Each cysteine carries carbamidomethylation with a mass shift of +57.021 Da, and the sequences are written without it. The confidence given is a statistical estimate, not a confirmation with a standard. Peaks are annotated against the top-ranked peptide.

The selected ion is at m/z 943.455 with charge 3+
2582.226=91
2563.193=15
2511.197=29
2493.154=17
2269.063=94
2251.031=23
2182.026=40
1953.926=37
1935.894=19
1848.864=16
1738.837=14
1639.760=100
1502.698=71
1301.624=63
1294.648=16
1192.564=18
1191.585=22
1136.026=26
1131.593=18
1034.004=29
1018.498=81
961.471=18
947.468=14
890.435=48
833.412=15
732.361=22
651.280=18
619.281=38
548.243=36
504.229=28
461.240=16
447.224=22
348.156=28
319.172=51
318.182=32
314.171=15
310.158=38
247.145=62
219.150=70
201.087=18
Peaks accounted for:
319.172,y3
548.243,y6
619.281,y7
732.361,y8
833.412,y9
890.435,y10
961.471,y11
1018.498,y12
1301.624,y14
1502.698,y17
1639.760,y18
1738.837,y19
1953.926,y21
1034.004,y22(2+)
2182.026,y23
2269.063,y24
1191.585,y25(2+)
2511.197,y26
2582.226,y27
247.145,b2
318.182,b3
447.224,b4
1848.864,y20-H2O
1935.894,y21-H2O
2493.154,b26-NH3
219.150,a2
201.087,internal AE
314.171,internal AEL
348.156,internal FAE
461.240,internal FAEL
Best match: VFAELSDLSQVHGGSPWGAGTLAGGDGSR, firm
PTMs: none
Elemental formula: C122H186N36O42
Monoisotopic mass: 2827.3525 Da
Bonds covered: 19 of 28
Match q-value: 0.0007
Source protein: Flavodoxin-like domain-containing protein (SMACR_00501, A0A8S8ZX84)
Location: 150-178
Taxon: Sordaria macrospora
Stretches of unproven order: V1-F2, S9-Q10, G13-S15, P16-W17, G24-D26, G27-R29

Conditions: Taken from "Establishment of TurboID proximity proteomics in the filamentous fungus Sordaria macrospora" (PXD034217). Organism of origin: Sordaria macrospora. Recorded for this sample: material: mycelium; medium: Sordaria Westergaard's medium with 50 nM biotin and 40 mg/L arginine; time: 4 days growth; treatment: biotin boost 10 µM, 30 min; extract: biotin affinity purification (Strep-Tactin). Proteolytic enzyme: trypsin. The mass spectrometer used for acquisition was Q Exactive HF. Processing: isotope clusters collapsed and converted to charge 1; other peaks left as measured.